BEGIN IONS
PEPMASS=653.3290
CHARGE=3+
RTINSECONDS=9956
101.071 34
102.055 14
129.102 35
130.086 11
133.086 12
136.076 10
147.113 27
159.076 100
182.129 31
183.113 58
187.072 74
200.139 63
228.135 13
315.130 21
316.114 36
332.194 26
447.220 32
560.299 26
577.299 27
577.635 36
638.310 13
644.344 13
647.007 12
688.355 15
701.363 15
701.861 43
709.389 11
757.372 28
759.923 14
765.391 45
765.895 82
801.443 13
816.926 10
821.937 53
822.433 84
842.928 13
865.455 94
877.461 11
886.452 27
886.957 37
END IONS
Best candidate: DAQ[Deamidated]LQNARC[Carbamidomethyl]VLQIDNAK (confidence 75%); alternatively DAQLQN[Deamidated]ARC[Carbamidomethyl]VLQIDNAK (confidence 15%); alternatively DAQLQ[Deamidated]NARC[Carbamidomethyl]VLQIDNAK (confidence 10%)
Protein match: Keratin, type I cytoskeletal 20 (KRT20, P35900)
Protein's organism: Homo sapiens
Precursor neutral mass: 1956.965 Da
Peak annotations (top candidate):
ion	m/z
Imm-Q	101.071
y(1)-H2O	129.102
y(1)-NH3	130.086
y(1)	147.113
a(2)	159.076
b(2)	187.072
y(2)-H2O	200.139
b(3)	316.114
y(3)	332.194
y(4)	447.220
y(5)	560.299
y(11)^2	644.344
y(6)	688.355
y(12)^2	701.363
y(13)^2	765.391
y(13)^2 M+1	765.895
y(7)	801.443
y(14)^2	821.937
y(14)^2 M+1	822.433
y(15)-H2O^2	877.461
y(15)^2	886.452
y(15)^2 M+1	886.957

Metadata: Sample species: Homo sapiens. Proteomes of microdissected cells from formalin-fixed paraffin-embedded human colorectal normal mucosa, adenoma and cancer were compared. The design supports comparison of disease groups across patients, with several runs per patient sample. Sample conditions: material: colorectal tissue, microdissected cells (FFPE); clinical group: normal mucosa. The digesting enzyme was trypsin. The data were collected using HCD fragmentation.